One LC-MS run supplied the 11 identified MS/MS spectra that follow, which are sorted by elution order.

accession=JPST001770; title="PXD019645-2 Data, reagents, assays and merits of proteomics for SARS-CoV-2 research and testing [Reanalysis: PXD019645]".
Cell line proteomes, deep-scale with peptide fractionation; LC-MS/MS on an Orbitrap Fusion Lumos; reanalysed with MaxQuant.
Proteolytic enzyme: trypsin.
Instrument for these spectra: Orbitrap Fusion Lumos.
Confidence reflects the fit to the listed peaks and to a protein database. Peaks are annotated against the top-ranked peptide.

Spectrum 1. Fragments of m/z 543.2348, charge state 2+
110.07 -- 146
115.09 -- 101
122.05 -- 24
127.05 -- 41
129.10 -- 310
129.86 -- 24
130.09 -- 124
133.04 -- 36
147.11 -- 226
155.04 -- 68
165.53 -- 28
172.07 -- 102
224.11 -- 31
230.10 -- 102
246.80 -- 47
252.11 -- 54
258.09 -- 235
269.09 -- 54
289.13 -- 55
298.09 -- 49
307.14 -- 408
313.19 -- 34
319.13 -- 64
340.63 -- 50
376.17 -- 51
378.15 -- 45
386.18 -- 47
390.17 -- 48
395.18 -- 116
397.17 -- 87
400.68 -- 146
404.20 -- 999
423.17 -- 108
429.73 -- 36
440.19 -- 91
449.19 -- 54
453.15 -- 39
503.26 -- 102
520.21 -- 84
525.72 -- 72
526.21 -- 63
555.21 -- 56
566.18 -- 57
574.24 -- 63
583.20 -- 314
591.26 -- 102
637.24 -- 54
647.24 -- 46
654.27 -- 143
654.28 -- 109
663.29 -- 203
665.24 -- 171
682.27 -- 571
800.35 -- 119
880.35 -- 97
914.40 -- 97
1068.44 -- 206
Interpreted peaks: 110.07 immonium H, 129.10 y1-H2O, 130.09 y1-NH3, 133.04 immonium C(cam), 147.11 y1, 155.04 b2-NH3, 172.07 b2, 224.11 internal-NH-CO, 230.10 internal-PC(cam)-CO, 252.11 internal-NH, 258.09 internal-PC(cam), 269.09 b3-NH3, 289.13 y2-H2O, 298.09 internal-HC(cam), 307.14 y2, 386.18 y3-H2O, 390.17 b7²⁺, 395.18 a4, 397.17 internal-HC(cam)V, 400.68 y6²⁺, 404.20 y3, 423.17 b4, 449.19 y7-NH3²⁺, 503.26 y4, 555.21 a5, 566.18 b5-NH3, 583.20 b5, 654.28 a6, 663.29 y5, 665.24 b6-NH3, 682.27 b6, 800.35 y6, 914.40 y7
Top candidate: GNNHC(cam)VPC(cam)K (99%)
Formula: C42H68N16O14S2
Calculated mass: 1084.4542 Da
Error: +0.7 ppm

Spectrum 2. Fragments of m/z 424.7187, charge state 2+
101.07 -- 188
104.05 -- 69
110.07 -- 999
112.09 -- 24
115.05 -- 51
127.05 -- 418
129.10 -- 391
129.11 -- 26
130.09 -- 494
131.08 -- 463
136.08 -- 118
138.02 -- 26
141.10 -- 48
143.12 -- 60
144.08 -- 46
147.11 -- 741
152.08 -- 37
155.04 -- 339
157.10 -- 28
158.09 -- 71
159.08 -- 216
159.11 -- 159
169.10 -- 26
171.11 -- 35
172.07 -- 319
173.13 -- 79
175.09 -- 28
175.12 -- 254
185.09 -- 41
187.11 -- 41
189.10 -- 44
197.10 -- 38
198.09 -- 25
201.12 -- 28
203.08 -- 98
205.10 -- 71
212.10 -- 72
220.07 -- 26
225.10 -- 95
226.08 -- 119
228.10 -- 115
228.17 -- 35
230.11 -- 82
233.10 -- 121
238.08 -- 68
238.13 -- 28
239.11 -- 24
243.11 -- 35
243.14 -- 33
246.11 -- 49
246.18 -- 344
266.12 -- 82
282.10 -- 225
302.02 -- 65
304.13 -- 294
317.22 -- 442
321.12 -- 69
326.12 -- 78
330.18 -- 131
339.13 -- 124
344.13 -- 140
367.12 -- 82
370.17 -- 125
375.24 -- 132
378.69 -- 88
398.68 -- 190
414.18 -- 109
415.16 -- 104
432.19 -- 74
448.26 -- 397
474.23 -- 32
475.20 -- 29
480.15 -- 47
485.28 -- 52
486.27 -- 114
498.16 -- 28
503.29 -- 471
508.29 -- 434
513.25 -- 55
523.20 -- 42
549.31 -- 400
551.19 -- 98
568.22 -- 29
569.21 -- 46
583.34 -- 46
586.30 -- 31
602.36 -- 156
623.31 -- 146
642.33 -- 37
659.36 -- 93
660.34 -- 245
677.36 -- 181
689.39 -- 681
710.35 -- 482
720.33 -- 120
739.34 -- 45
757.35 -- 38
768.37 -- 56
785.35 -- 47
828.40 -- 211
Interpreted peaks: 101.07 immonium Q, 104.05 immonium M, 129.10 y1-H2O, 130.09 y1-NH3, 144.08 a2, 147.11 y1, 155.04 b2-NH3, 172.07 b2, 228.17 y2-H2O, 246.18 y2, 304.13 internal-TMA, 317.22 y3, 330.18 y6-H2O²⁺, 432.19 internal-QTMA, 448.26 y4, 475.20 internal-NQTM, 549.31 y5, 659.36 y6-H2O, 660.34 y6-NH3, 677.36 y6
Top candidate: GNQTMAVK (99%)
Formula: C34H61N11O12S
Calculated mass: 847.4222 Da
Error: +0.8 ppm

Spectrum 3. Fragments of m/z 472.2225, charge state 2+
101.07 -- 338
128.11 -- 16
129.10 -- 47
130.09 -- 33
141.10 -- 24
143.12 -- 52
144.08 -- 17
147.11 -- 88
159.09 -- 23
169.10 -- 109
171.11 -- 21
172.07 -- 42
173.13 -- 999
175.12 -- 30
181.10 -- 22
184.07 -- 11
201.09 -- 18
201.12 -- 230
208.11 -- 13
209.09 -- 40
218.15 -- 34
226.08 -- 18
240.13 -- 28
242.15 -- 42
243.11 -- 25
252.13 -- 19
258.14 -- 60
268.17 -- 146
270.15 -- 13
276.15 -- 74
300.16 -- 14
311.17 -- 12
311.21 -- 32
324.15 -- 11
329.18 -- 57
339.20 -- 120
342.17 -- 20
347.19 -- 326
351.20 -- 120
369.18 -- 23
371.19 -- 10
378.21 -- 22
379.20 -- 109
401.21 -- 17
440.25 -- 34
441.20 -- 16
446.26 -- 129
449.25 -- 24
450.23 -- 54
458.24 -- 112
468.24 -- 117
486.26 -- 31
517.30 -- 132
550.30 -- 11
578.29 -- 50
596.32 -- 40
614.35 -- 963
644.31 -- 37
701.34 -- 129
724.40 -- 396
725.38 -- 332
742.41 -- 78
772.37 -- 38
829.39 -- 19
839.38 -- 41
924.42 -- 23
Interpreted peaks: 144.08 a2, 159.09 immonium W, 172.07 b2, 175.12 y1, 226.08 b3-NH3, 243.11 b3, 342.17 y6-H2O²⁺, 401.21 y3, 458.24 y4, 644.31 y5, 701.34 y6, 772.37 y7, 829.39 y8
Top candidate: NGAGWGPER (90%)
Formula: C40H58N14O13
Calculated mass: 942.4308 Da
Error: -0.4 ppm

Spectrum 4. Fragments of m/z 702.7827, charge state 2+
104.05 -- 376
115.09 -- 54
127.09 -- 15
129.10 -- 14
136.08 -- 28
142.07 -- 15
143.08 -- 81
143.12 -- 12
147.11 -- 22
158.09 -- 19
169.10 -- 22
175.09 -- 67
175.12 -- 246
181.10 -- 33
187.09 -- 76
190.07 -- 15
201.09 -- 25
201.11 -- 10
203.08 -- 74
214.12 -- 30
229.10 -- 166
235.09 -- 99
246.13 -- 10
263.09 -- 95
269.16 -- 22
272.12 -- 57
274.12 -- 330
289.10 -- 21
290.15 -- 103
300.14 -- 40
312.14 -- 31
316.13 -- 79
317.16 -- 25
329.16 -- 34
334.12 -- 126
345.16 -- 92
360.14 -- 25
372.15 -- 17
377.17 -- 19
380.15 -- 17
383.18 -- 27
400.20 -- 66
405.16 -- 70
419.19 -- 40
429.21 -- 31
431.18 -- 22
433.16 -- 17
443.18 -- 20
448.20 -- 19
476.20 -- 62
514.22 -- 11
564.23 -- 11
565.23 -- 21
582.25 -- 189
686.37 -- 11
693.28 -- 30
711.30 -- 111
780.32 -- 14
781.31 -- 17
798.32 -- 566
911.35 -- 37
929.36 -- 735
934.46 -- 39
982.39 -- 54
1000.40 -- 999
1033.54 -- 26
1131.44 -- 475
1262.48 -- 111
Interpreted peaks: 104.05 immonium M, 115.09 a2, 136.08 immonium Y, 143.08 b2, 158.09 y1-NH3, 175.09 internal-AM-CO, 175.12 y1, 203.08 internal-AM, 235.09 internal-MM-CO, 246.13 a3, 263.09 internal-MM, 274.12 b3, 290.15 y2, 334.12 internal-AMM, 377.17 a4, 380.15 internal-SEY, 405.16 b4, 419.19 y3, 448.20 a5, 476.20 b5, 565.23 y4-NH3, 582.25 y4, 693.28 y5-H2O, 711.30 y5, 780.32 y6-H2O, 798.32 y6, 911.35 y7-H2O, 929.36 y7, 982.39 y8-H2O, 1000.40 y8, 1131.44 y9, 1262.48 y10
Top candidate: AAMMAMSEYEDR (99%)
Formula: C56H89N15O21S3
Calculated mass: 1403.5520 Da
Error: -0.8 ppm

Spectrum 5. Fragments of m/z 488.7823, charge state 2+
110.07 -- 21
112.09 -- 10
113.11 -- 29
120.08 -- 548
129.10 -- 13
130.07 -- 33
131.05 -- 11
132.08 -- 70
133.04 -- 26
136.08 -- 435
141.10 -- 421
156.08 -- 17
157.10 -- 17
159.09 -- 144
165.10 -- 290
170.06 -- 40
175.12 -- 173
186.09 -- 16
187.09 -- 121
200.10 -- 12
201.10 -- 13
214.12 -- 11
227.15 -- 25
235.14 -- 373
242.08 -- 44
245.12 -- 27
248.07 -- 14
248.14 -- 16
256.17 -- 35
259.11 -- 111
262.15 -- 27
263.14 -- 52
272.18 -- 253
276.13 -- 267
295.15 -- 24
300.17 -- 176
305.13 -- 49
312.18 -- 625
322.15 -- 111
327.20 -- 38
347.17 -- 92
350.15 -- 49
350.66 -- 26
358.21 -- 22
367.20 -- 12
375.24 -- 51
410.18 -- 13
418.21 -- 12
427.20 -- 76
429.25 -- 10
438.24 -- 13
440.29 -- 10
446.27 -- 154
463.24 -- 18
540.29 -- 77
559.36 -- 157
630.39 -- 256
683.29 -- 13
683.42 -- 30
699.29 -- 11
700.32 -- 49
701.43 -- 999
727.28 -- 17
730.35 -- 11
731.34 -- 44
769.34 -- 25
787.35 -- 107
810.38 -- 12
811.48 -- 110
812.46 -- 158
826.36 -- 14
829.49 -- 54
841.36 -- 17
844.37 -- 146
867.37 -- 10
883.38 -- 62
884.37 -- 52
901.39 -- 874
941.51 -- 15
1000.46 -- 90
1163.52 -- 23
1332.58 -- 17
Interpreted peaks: 112.09 immonium R-NH3, 120.08 immonium F, 175.12 y1, 245.12 y2-NH3, 248.14 a2, 256.17 internal-AAL, 259.11 b2-NH3, 262.15 y2, 276.13 b2, 327.20 internal-AALA, 347.17 b3, 358.21 y3-NH3, 375.24 y3, 418.21 b4, 429.25 y4-NH3, 446.27 y4, 559.36 y5, 630.39 y6, 683.42 y7-H2O, 701.43 y7, 811.48 y8-H2O, 812.46 y8-NH3, 829.49 y8
Top candidate: FQAALALSR (99%)
Formula: C44H73N13O12
Calculated mass: 975.5502 Da
Error: -0.1 ppm

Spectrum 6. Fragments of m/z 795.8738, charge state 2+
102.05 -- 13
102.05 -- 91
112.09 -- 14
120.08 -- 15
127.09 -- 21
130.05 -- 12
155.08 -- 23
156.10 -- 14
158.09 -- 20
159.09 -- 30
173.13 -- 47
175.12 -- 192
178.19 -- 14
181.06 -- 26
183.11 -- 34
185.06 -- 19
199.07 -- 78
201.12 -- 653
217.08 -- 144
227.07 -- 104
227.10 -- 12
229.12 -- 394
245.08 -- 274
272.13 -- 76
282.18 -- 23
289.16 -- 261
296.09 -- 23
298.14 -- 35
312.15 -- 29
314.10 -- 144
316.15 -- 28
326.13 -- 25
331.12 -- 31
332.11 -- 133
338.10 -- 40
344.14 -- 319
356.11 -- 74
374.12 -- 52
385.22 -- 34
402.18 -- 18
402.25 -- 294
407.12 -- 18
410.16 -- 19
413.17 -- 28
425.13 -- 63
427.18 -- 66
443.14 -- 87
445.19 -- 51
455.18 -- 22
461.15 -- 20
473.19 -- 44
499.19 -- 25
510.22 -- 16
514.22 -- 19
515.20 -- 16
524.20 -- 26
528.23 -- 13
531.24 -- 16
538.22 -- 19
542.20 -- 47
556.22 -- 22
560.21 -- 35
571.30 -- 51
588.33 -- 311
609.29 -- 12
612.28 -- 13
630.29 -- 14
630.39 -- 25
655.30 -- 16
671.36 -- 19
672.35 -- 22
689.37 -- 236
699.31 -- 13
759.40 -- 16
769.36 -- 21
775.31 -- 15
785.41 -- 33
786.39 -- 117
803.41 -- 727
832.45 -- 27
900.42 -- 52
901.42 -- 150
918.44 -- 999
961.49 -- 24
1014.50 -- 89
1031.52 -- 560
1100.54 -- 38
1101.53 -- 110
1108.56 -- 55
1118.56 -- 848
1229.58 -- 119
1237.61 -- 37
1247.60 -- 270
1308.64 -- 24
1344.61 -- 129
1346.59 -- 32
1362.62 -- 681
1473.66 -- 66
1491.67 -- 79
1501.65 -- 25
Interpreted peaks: 102.05 immonium E, 112.09 immonium R-NH3, 158.09 y1-NH3, 159.09 immonium W, 175.12 y1, 199.07 internal-ES-H2O, 201.12 a2, 217.08 internal-ES, 227.07 internal-ED-H2O, 229.12 b2, 245.08 internal-ED, 272.13 y2-NH3, 289.16 y2, 314.10 internal-DES-H2O, 316.15 a3, 326.13 b3-H2O, 331.12 internal-DNT, 332.11 internal-DES, 344.14 b3, 356.11 internal-EDE-H2O, 374.12 internal-EDE, 402.25 y3, 445.19 a4, 455.18 b4-H2O, 461.15 internal-EDES, 473.19 b4, 542.20 b5-H2O, 560.21 b5, 571.30 y4-NH3, 588.33 y4, 655.30 b6-H2O, 671.36 y5-H2O, 672.35 y5-NH3, 689.37 y5, 785.41 y6-H2O, 786.39 y6-NH3, 803.41 y6, 900.42 y7-H2O, 901.42 y7-NH3, 918.44 y7, 1014.50 y8-NH3, 1031.52 y8, 1100.54 y9-H2O, 1101.53 y9-NH3, 1118.56 y9, 1229.58 y10-H2O, 1247.60 y10, 1344.61 y11-H2O, 1362.62 y11, 1473.66 y12-H2O, 1491.67 y12
Top candidate: VEDESLDNTWLNR (99%)
Formula: C67H103N19O26
Calculated mass: 1589.7322 Da
Error: +0.6 ppm

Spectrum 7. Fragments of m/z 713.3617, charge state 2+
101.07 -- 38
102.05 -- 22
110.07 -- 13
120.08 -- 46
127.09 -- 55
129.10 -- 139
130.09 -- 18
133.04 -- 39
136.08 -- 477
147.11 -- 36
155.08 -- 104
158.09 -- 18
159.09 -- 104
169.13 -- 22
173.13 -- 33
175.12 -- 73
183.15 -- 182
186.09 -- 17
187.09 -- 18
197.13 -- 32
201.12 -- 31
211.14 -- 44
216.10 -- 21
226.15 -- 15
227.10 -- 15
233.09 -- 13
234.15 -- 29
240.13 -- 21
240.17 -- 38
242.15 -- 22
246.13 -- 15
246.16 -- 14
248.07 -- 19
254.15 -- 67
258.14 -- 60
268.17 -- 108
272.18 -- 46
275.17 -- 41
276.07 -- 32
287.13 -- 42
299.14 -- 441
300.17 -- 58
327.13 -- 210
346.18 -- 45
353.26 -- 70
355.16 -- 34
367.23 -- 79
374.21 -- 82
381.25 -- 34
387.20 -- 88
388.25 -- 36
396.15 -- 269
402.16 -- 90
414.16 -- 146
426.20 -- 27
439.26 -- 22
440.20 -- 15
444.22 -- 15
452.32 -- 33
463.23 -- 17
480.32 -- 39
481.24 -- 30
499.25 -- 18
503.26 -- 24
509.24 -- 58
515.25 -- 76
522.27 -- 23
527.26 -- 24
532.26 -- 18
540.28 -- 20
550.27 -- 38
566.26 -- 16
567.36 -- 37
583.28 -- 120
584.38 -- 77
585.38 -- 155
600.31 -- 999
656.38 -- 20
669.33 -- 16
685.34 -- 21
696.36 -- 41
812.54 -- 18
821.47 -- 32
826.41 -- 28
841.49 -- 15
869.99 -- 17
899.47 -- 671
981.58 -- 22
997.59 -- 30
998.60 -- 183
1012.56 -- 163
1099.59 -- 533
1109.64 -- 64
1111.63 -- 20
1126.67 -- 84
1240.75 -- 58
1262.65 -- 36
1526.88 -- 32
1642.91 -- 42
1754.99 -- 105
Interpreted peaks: 101.07 immonium Q, 102.05 immonium E, 136.08 immonium Y, 158.09 y1-NH3, 159.09 immonium W, 173.13 internal-SL-CO, 175.12 y1, 183.15 internal-IP-CO, 201.12 internal-SL, 211.14 internal-IP, 227.10 internal-PE, 246.16 y2, 299.14 a2, 327.13 b2, 355.16 internal-PEQ, 374.21 y3, 387.20 internal-SLW, 396.15 b3-H2O, 414.16 b3, 426.20 internal-PEQA, 503.26 y4, 509.24 b4-H2O, 550.27 internal-YSLW, 583.28 y5-NH3, 600.31 y5, 696.36 y6-NH3, 826.41 b6, 899.47 y7, 1012.56 y8, 1099.59 y9, 1262.65 y10
Top candidate: YYSLWIPEQAR (99%)
Formula: C68H96N16O18
Calculated mass: 1424.7089 Da
Error: -0.0 ppm

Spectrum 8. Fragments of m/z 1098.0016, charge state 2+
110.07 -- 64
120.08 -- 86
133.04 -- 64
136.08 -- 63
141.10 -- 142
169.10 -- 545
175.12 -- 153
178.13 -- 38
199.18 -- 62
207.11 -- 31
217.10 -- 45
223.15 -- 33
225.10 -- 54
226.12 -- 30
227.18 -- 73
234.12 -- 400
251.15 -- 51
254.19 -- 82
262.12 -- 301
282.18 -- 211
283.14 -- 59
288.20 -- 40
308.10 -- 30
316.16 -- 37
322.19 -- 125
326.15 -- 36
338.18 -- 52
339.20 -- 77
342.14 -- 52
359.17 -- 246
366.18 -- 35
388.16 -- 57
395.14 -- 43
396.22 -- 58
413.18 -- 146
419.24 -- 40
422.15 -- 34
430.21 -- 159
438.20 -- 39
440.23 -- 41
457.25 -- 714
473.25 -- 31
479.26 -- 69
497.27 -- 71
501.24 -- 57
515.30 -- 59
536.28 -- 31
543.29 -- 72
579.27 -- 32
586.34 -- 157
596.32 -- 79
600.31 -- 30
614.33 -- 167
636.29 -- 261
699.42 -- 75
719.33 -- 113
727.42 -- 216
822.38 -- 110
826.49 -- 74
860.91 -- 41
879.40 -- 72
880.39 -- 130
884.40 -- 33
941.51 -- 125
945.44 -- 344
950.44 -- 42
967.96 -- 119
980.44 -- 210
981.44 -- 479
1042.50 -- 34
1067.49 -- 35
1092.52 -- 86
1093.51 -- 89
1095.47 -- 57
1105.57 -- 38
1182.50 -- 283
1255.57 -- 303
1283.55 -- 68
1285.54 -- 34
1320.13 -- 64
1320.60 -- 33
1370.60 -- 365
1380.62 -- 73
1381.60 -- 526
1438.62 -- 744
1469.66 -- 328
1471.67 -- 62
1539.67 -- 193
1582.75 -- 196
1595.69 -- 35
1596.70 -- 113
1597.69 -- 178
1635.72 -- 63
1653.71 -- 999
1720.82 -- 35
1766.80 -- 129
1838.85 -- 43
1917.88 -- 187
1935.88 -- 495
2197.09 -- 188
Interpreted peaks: 120.08 immonium F, 133.04 immonium C(cam), 175.12 y1, 234.12 a2, 262.12 b2, 282.18 internal-PAI, 288.20 y2, 316.16 internal-FPA, 339.20 internal-PAIG, 342.14 b3-NH3, 359.17 b3, 396.22 internal-PAIGG, 413.18 b4-NH3, 419.24 y3, 430.21 b4, 497.27 internal-PAIGGT, 515.30 a5, 543.29 b5, 579.27 y4, 600.31 b6, 636.29 y5, 822.38 y6, 879.40 y7, 980.44 y8, 1095.47 y9, 1182.50 y10, 1283.55 y11, 1380.62 y12, 1595.69 y15
Top candidate: NFPAIGGTGPTSDTGWGC(cam)MLR (99%)
Formula: C94H143N27O30S2
Calculated mass: 2193.9936 Da
Error: -2.2 ppm

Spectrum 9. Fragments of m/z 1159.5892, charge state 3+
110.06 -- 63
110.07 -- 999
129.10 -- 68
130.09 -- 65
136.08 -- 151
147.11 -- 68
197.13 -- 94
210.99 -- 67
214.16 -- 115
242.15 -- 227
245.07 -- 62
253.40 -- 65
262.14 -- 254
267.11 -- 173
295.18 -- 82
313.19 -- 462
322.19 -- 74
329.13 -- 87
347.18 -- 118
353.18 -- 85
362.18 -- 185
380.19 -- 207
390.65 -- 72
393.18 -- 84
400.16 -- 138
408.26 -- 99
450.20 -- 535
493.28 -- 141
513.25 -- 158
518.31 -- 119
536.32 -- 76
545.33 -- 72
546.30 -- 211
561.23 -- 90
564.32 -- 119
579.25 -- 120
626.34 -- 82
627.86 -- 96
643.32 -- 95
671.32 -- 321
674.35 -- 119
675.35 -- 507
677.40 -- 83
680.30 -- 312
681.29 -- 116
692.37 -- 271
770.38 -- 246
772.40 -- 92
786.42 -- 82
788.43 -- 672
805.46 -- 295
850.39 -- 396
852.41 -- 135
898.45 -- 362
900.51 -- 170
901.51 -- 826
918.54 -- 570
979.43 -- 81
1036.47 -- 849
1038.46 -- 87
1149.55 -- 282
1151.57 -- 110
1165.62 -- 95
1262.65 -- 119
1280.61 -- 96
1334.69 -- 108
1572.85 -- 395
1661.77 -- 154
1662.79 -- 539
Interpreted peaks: 110.07 immonium H, 129.10 y1-H2O, 130.09 y1-NH3, 136.08 immonium Y, 147.11 y1, 214.16 a2, 242.15 b2, 262.14 y2, 267.11 internal-HE, 295.18 b3-H2O, 313.19 b3, 329.13 internal-PAC(cam), 362.18 internal-LHE-H2O, 380.19 internal-LHE, 393.18 y3, 400.16 internal-PAC(cam)A, 408.26 b4-H2O, 450.20 y4, 513.25 internal-PAC(cam)AI, 545.33 b5-H2O, 546.30 b5-NH3, 561.23 y5-H2O, 579.25 y5, 671.32 internal-PATTYH, 674.35 b6-H2O, 675.35 b6-NH3, 680.30 y6, 692.37 b6, 786.42 b14-NH3²⁺, 788.43 b7-NH3, 805.46 b7, 850.39 y8, 901.51 b8-NH3, 918.54 b8, 979.43 y9, 1036.47 y10, 1149.55 y11, 1262.65 y12, 1661.77 y16
Top candidate: QLALHELIPATTYHVQPAC(cam)AIIGEGLTEGMDK (99%)
Formula: C153H246N40O48S2
Calculated mass: 3475.7480 Da
Error: -0.6 ppm

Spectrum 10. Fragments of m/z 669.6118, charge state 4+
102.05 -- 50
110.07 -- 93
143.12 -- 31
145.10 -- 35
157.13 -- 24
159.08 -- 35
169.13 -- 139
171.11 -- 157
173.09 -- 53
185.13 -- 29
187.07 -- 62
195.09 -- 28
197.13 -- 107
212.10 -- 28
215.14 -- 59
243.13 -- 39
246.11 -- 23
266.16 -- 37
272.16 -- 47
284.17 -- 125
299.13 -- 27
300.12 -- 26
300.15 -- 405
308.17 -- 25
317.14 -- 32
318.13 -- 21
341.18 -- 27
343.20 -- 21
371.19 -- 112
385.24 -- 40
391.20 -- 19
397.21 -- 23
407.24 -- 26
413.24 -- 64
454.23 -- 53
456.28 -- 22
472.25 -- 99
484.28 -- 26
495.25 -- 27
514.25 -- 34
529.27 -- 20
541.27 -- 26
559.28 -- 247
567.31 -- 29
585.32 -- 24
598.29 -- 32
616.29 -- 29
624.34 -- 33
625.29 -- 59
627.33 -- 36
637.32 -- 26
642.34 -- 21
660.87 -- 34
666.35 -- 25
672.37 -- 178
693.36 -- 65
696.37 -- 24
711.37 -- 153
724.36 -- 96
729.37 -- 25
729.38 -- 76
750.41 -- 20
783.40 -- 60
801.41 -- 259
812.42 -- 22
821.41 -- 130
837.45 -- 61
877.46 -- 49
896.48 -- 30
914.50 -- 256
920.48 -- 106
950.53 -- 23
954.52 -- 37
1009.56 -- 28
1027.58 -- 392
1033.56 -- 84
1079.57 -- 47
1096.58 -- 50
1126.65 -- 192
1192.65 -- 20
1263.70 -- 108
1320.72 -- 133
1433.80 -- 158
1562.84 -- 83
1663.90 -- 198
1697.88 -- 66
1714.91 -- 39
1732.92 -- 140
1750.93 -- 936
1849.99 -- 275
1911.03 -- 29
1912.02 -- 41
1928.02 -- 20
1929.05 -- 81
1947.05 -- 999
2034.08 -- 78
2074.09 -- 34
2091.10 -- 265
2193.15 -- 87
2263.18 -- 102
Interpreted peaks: 102.05 immonium E, 110.07 immonium H, 143.12 a2, 145.10 internal-AT-CO, 157.13 internal-IA-CO, 159.08 internal-TG, 169.13 internal-PV-CO, 171.11 b2, 173.09 internal-AT, 185.13 internal-IA, 187.07 internal-GE, 195.09 internal-GH, 197.13 internal-PV, 215.14 internal-EI-CO, 243.13 internal-EI, 246.11 internal-TGS, 266.16 y2-H2O, 272.16 a3, 284.17 y2, 300.12 internal-STE-H2O, 300.15 b3, 308.17 internal-LGH, 317.14 internal-ATGS, 318.13 internal-STE, 343.20 y9³⁺, 371.19 internal-GEIA, 385.24 a4, 407.24 internal-LGHV, 413.24 b4, 454.23 y4-H2O, 456.28 a5, 472.25 y4, 484.28 b5, 514.25 internal-PVSTE, 541.27 y5-H2O, 559.28 y5, 567.31 b6-H2O, 585.32 b6, 624.34 b7-H2O, 627.33 internal-PVSTEL, 642.34 b7, 660.87 y12²⁺, 672.37 y6, 711.37 b8-H2O, 729.38 b8, 783.40 y7-H2O, 801.41 y7, 896.48 y8-H2O, 914.50 y8, 1009.56 y9-H2O, 1027.58 y9, 1096.58 y21²⁺, 1126.65 y10, 1263.70 y11, 1320.72 y12, 1433.80 y13, 1562.84 y14, 1663.90 y15, 1732.92 y16-H2O, 1750.93 y16, 1849.99 y17, 1929.05 y18-H2O, 1947.05 y18, 2034.08 y19, 2074.09 y20-NH3, 2091.10 y20, 2263.18 y22
Top candidate: IGEIATGSPVSTELGHVLIEISSTHK (99%)
Formula: C117H195N31O40
Calculated mass: 2674.4178 Da
Error: +0.1 ppm

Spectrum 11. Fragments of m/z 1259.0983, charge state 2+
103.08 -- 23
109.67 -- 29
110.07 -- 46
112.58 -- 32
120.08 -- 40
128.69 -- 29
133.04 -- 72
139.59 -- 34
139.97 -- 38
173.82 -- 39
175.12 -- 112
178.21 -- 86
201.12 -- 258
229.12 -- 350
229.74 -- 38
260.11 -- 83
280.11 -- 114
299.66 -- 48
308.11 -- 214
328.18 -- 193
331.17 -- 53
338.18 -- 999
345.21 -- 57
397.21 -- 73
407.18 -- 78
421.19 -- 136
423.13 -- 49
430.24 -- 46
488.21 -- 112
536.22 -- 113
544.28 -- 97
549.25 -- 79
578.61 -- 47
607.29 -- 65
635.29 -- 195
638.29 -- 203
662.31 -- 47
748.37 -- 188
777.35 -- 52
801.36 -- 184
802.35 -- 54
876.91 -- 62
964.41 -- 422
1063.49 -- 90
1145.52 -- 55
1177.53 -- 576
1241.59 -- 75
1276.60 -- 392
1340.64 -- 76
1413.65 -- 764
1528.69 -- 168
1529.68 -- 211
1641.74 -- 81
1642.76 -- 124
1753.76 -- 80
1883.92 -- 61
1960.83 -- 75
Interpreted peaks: 110.07 immonium H, 120.08 immonium F, 133.04 immonium C(cam), 175.12 y1, 201.12 a2, 229.12 b2, 260.11 internal-VC(cam), 280.11 internal-C(cam)F-CO, 308.11 internal-C(cam)F, 328.18 b3, 338.18 y2, 407.18 internal-VC(cam)F, 421.19 internal-C(cam)FL, 488.21 b4, 549.25 internal-C(cam)FLQ, 607.29 a5, 635.29 b5, 638.29 y5, 662.31 b11-NH3²⁺, 748.37 b6, 801.36 y6, 876.91 y14-NH3²⁺, 964.41 y7, 1063.49 y8, 1177.53 y9, 1241.59 b10, 1276.60 y10, 1340.64 b11, 1413.65 y11, 1528.69 y12, 1641.74 y13
Top candidate: DLVC(cam)FLQLDHVNVYYGQDYR (99%)
Formula: C114H165N29O34S
Calculated mass: 2516.1794 Da
Error: +1.0 ppm